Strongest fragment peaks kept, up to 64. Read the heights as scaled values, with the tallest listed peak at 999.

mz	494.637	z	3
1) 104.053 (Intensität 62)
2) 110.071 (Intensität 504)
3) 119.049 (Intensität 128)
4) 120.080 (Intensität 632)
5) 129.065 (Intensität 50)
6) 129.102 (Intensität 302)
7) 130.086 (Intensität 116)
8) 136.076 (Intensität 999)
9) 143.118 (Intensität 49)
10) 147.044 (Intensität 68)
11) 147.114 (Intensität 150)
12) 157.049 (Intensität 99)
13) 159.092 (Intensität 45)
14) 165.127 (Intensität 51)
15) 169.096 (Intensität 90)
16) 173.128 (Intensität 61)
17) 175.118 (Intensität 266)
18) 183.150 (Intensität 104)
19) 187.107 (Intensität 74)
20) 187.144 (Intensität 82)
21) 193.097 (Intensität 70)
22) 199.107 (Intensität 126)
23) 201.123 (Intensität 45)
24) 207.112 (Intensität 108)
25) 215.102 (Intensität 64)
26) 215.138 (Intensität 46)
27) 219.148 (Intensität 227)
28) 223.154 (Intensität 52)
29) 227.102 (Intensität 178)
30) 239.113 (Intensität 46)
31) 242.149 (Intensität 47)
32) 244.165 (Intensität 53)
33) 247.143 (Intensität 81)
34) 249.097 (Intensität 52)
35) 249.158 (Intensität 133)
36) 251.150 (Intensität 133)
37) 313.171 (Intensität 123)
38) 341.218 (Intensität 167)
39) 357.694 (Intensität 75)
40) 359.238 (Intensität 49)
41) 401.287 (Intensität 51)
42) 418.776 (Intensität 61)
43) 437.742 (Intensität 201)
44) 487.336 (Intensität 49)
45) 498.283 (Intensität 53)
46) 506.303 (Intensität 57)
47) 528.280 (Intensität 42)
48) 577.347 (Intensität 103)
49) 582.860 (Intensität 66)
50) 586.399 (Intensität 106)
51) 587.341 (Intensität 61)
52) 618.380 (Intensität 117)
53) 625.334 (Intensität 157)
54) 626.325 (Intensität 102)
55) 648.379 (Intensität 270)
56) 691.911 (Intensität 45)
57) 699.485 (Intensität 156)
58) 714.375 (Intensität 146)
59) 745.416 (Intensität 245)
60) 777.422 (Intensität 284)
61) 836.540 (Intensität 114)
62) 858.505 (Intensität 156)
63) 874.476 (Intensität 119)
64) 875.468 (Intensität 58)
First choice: VFAGASLHLVALKR (prob. 99%)
Mods: none | Intensity explained: 29% | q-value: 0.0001 | Residues whose order the peaks leave open: G4-L7, A11-K13
Fragment annotation:
- imm. H, 110.071
- imm. F, 120.080
- y1, 175.118
- a2, 219.148
- b2, 247.143
- y7^2, 418.776
- y4, 487.336
- b10^2, 498.283
- y11^2, 582.860
- y5, 586.399
- y12^2, 618.380
- y13^2, 691.911
- y6, 699.485
- y7, 836.540

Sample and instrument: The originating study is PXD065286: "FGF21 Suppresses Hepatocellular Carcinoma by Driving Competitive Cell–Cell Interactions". The sample material stems from Canis lupus familiaris. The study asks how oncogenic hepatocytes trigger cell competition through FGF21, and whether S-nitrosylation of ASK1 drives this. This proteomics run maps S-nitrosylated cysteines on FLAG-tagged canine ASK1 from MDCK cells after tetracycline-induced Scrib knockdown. Sample details: strain: MDCK; material: cells; genotype: FLAG-tagged ASK1 stable expression with tetracycline-inducible Scrib shRNA; extract: biotin switch, anti-FLAG immunoprecipitation of ASK1, trypsin digest. Proteins were subjected to digestion with trypsin. Instrument of acquisition: Q Exactive.